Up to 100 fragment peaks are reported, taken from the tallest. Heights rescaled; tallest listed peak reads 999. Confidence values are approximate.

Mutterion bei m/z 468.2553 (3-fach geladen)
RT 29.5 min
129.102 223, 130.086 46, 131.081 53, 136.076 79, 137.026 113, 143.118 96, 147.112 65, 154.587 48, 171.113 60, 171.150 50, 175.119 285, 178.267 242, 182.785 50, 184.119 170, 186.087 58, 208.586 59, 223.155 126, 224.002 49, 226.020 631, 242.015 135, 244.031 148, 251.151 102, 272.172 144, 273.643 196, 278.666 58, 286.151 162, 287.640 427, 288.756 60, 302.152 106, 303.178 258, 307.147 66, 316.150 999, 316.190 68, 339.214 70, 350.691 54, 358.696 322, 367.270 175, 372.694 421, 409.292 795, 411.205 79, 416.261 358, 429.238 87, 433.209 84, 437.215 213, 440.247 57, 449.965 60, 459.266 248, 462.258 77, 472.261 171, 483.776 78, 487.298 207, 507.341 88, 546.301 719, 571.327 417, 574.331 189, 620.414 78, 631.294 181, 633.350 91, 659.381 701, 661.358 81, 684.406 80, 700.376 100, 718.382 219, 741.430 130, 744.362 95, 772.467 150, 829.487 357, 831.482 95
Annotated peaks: 175.12 = y1, 303.18 = y2, 459.27 = y4, 546.30 = y5, 659.38 = y6, 772.47 = y7, 829.49 = y8, 483.78 = y9²⁺, 633.35 = y12²⁺, 251.15 = b2, 437.22 = b4, 287.64 = b5²⁺, 631.29 = b6, 316.15 = b6²⁺, 372.69 = b7²⁺, 429.24 = b8²⁺, 286.15 = y2-NH3, 307.15 = b6-H2O²⁺, 223.16 = a2, 462.26 = precursor-H2O³⁺, 143.12 = internal GL-CO, 171.11 = internal GL
Putative peptide: HLADHGLLSGVQR - 0.99
Modified residues: none | Share of listed intensity explained: 46% | Cleavages seen: 10 of 12 | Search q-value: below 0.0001 | Protein: Small ribosomal subunit protein uS14m (Mrps14, Q9CR88) | Organism: Mus musculus | Precursor neutral mass: 1401.744 Da
Looks chimeric with: KPM[+15.9949]VVLGSSALQR/3 at m/z 467.93, with 416.26 = y3, 472.26 = b4, 487.30 = y4, 571.33 = b5, 574.33 = y5, 661.36 = y6, 684.41 = b6, 718.38 = y7, 741.43 = b7

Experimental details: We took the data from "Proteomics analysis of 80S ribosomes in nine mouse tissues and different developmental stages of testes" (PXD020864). Species of origin: Mus musculus. The sample: material: kidney; time: adult; extract: 80S ribosome (monosome) proteins. The digesting enzyme was trypsin. Fragment spectra were generated by HCD and measured on Orbitrap Fusion Lumos.